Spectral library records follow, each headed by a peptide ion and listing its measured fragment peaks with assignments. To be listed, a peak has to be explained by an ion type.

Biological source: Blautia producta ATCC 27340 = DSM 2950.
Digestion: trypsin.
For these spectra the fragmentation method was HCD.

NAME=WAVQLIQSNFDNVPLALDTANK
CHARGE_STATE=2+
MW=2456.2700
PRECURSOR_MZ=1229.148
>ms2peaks
129.101;4 <y1-H2O>
159.090;5 <immonium W>
228.133;8 <VQ internal>
230.129;3 <a2>
242.148;6 <QL internal>
244.127;4 <y2-NH3>
258.122;20 <b2>
261.154;7 <y2>
299.168;8 <AVQ internal>
332.191;4 <y3>
341.215;6 <VQL internal>
355.233;6 <QLI internal>
357.189;10 <b3>
412.252;11 <AVQL internal>
433.238;13 <y4>
468.223;3 <b4-NH3>
485.247;12 <b4>
510.287;6 <PLALD internal>
548.264;21 <y5>
570.339;7 <a5>
581.311;4 <b5-NH3>
598.331;26 <b5>
661.348;15 <y6>
683.414;3 <a6>
711.411;12 <b6>
732.384;17 <y7>
839.478;4 <b7>
845.464;4 <y8>
924.517;6 <y9-H2O>
925.501;8 <y9-NH3>
942.519;100 <y9>
1041.588;8 <y10>
1270.666;10 <y12>
1417.717;11 <y13>
1515.764;8 <b13>
1531.767;8 <y14>
1618.794;18 <y15>
1729.827;13 <y16-NH3>
1746.854;10 <y16>
1859.930;7 <y17>
Match confidence: very strong, 99%

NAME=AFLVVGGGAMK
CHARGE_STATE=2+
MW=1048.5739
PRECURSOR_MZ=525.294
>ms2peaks
104.052;10 <immonium M>
120.080;81 <immonium F>
129.065;12 <GA internal>
129.101;56 <y1-H2O>
130.085;17 <y1-NH3>
147.112;31 <y1>
185.163;29 <LV-CO internal>
191.117;73 <a2>
213.158;20 <LV internal>
219.111;95 <b2>
243.107;16 <GGGA internal>
278.151;20 <y2>
332.194;50 <b3>
463.231;12 <y5>
520.250;72 <y6>
619.318;100 <y7>
718.388;65 <y8>
831.473;46 <y9>
Match confidence: very strong, 99%